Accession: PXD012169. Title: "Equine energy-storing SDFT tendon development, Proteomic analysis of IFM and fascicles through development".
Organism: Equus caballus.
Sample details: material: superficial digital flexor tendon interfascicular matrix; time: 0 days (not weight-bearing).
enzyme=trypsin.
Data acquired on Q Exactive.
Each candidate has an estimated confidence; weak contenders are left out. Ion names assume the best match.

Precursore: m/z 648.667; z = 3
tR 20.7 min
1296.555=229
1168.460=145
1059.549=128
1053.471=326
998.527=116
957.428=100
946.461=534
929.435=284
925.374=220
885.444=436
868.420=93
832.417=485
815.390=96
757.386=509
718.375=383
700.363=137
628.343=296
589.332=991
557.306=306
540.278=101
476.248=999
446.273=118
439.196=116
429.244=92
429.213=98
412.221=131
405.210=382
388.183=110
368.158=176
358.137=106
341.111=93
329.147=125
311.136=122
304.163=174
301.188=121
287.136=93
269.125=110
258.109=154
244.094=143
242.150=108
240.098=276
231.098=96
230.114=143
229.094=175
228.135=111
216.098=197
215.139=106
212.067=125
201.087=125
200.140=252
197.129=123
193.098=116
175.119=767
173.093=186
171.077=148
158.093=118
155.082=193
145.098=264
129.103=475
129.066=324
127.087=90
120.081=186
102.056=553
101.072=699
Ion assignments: 175.119 [y1+] | 304.163 [y2+] | 405.210 [y3+] | 476.248 [y4+] | 589.332 [y5+] | 718.375 [y6+] | 832.417 [y7+] | 946.461 [y8+] | 1059.549 [y9+] | 200.140 [b2+] | 301.188 [b3+] | 429.244 [b4+] | 557.306 [b5+] | 628.343 [b6+] | 757.386 [b7+] | 885.444 [b8+] | 998.527 [b9+] | 158.093 [y1-NH3+] | 287.136 [y2-NH3+] | 388.183 [y3-NH3+] | 230.114 [y4-NH3++] | 700.363 [y6-H2O+] | 815.390 [y7-NH3+] | 929.435 [y8-NH3+] | 412.221 [b4-NH3+] | 540.278 [b5-NH3+] | 868.420 [b8-NH3+] | 145.098 [AT-CO internal] | 155.082 [AT-H2O internal] | 173.093 [AT internal] | 201.087 [AE internal] | 216.098 [NE-CO internal] | 228.135 [LN internal] | 229.094 [NN internal] | 231.098 [TE internal] | 240.098 [EQ-H2O internal] | 242.150 [QL internal] | 244.094 [NE internal] | 258.109 [EQ internal] | 311.136 [QAE-H2O internal] | 329.147 [QAE internal] | 358.137 [NNE internal] | 429.213 [ATQQ internal] | 101.072 [imm(Q)] | 102.056 [imm(E)]
Peptide: KATQQAEQLNNELATER (near certain)
PTMs: none
Formula: C79H134N26O31